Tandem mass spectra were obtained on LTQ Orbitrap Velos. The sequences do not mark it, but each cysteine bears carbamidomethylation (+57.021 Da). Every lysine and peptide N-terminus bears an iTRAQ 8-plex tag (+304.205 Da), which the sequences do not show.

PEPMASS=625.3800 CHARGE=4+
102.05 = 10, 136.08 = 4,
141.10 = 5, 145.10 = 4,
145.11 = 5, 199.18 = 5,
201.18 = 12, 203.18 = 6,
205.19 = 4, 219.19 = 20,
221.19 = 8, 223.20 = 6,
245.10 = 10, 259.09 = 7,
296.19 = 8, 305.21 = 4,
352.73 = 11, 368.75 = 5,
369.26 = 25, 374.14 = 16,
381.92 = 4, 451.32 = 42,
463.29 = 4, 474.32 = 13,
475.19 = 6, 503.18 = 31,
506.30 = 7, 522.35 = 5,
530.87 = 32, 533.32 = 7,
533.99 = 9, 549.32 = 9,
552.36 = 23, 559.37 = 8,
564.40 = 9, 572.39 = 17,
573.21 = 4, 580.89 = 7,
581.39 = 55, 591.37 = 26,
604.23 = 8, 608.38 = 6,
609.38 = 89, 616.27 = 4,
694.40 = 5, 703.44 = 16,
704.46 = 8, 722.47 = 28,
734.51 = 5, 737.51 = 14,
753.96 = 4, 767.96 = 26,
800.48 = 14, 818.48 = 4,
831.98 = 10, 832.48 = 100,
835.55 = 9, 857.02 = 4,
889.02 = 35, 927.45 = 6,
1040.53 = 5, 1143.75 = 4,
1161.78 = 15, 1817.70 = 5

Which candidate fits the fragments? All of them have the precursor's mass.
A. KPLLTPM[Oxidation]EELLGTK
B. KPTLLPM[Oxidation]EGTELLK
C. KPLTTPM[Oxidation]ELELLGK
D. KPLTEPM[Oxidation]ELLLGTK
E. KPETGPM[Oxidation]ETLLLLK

Candidate A. Match counts for b and y ions: 15 for A, 8 for B, 6 for C, 10 for D and 4 for E.

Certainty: very likely
Alternative assignments: KPLLTP[Oxidation]MEELLGTK, long shot
Annotated peaks (top candidate):
102.05: E immonium
245.10: int PM[Oxidation]
259.09: int EE
296.19: y3-H2O 2+
305.21: cleaved tag
352.73: y4-H2O 2+
369.26: b1 2+
374.14: int PM[Oxidation]E
451.32: y1
474.32: b3 2+
475.19: int TPM[Oxidation]E
503.18: int PM[Oxidation]EE
522.35: b4-NH3 2+
530.87: b4 2+
552.36: y2
572.39: b5-H2O 2+
581.39: b5 2+
591.37: y3-H2O
609.38: y3
616.27: int PM[Oxidation]EEL
703.44: b7 2+
704.46: y4-H2O
722.47: y4
737.51: b1
767.96: b8 2+
832.48: b9 2+
835.55: y5
889.02: b10 2+
1143.75: b5-H2O
1161.78: b5